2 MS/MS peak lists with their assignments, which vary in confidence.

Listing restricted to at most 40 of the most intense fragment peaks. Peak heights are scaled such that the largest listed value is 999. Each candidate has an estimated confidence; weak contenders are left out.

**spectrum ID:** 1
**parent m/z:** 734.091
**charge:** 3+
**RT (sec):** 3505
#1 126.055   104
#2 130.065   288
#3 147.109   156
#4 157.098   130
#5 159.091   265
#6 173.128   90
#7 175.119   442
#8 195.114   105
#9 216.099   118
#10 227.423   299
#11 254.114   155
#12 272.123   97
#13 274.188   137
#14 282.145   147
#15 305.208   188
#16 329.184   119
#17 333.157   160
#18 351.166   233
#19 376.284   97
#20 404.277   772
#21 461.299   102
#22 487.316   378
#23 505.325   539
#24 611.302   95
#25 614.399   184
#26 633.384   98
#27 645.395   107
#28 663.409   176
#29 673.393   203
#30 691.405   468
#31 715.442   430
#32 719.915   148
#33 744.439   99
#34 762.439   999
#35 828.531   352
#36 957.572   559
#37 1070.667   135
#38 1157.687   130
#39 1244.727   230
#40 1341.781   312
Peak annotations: 175.119: y1, 274.188: y2, 614.399: y5, 715.442: y6, 828.531: y7, 957.572: y8, 1070.667: y9, 1157.687: y10, 1244.727: y11, 1341.781: y12, 719.915: y13(2+), 404.277: b1, 505.325: b2, 691.405: b3, 762.439: b4, 487.316: b2-18, 673.393: b3-18, 744.439: b4-18, 376.284: a1, 663.409: a3, 195.114: internal-PP, 216.099: internal-TN, 254.114: internal-PSS-18, 272.123: internal-PSS, 282.145: internal-PPS, 329.184: internal-LTN, 611.302: internal-PPSSIE, 159.091: W immonium
Shortlist:
#1 [iTRAQ8plex]-VTWAPPSSIELTNLLVR: 0.99
Share of listed intensity explained: 80%
Bond coverage: 14 of 16
Protein: Fibronectin (FN1, A0A8C2PDG4)
Order not fixed by the main ion series: N13-L15

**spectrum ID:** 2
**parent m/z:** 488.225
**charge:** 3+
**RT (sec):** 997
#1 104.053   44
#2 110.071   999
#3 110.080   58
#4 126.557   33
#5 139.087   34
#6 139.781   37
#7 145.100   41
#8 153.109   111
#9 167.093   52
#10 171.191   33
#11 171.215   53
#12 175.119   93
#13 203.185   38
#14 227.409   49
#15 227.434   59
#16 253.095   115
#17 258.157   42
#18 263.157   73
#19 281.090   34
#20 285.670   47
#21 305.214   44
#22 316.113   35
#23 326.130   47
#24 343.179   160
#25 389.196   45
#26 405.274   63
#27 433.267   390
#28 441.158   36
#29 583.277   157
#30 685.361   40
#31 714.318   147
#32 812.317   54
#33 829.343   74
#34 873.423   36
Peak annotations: 175.119: y1, 433.267: b1, 285.670: b2(2+), 685.361: b3, 343.179: b3(2+), 873.423: b5, 389.196: y3-64, 583.277: y5-64, 714.318: y6-64, 829.343: y7-64, 405.274: a1, 253.095: internal-HD, 326.130: internal-MGH, 441.158: internal-HDMG, 104.053: M immonium, 110.071: H immonium, 305.214: intact tag
Shortlist:
#1 [iTRAQ8plex]-QHDMGHM[Oxidation]MR: 0.50
#2 [iTRAQ8plex]-QHDMGHMM[Oxidation]R: 0.35
#3 [iTRAQ8plex]-QHDM[Oxidation]GHMMR: 0.05
Localization is not certain.
Protein: Fibronectin (FN1, A0A8C2PDG4)

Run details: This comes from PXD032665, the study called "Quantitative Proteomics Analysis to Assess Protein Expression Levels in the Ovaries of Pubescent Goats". Organism(s): Capra hircus. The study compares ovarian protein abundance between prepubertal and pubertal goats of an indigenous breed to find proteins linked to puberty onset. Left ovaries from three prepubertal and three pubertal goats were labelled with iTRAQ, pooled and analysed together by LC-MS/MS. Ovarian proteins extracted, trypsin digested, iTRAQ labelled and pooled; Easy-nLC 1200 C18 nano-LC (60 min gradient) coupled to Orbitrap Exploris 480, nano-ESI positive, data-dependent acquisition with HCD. Sample conditions: strain: Anhui white goat; material: ovary; itraq mix: prepubertal and pubertal ovaries. Proteins were proteolysed with trypsin.